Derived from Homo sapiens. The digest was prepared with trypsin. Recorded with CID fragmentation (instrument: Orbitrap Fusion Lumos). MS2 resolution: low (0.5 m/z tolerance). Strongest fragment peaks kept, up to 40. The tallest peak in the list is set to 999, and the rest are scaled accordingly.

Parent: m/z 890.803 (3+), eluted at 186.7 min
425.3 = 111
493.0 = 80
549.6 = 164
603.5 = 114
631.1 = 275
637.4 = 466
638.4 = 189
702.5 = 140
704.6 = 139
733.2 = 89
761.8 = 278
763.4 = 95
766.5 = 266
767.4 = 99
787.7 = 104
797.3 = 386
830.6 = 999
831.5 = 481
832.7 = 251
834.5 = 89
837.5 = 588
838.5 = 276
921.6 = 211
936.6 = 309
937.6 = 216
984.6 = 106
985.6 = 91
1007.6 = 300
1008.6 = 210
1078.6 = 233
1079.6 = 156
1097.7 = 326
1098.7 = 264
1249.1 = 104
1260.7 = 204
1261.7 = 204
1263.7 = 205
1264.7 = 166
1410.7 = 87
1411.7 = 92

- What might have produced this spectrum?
  (+229.16)-MLEVQPGLYFGGAAAVAEPDHLR
Reliability: 99%

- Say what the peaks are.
  y3 at 425.3, y5 at 637.4, y6 at 766.5, y7 at 837.5, y8 at 936.6, y9 at 1007.6, y10 at 1078.6, y13 at 1263.7, y14 at 1410.7, y15^2 at 787.7, b3 at 603.5, b4 at 702.5, b5 at 830.6, b7 at 984.6, b7^2 at 493.0, b8 at 1097.7, b9 at 1260.7, b9^2 at 631.1, b10^2 at 704.6, b12^2 at 761.8, b13^2 at 797.3, b22^2 at 1249.1, b11^2 or y21^3 at 733.2, y5 13C at 638.4, y6 13C at 767.4, b5 13C at 831.5, y7 13C at 838.5, y8 13C at 937.6, y9 13C at 1008.6, y10 13C at 1079.6, b8 13C at 1098.7, b9 13C at 1261.7, y13 13C at 1264.7, y14 13C at 1411.7

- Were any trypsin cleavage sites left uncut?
  No.

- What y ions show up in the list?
  y3, y5, y6, y7, y8, y9, y10, y13, y14 and y15.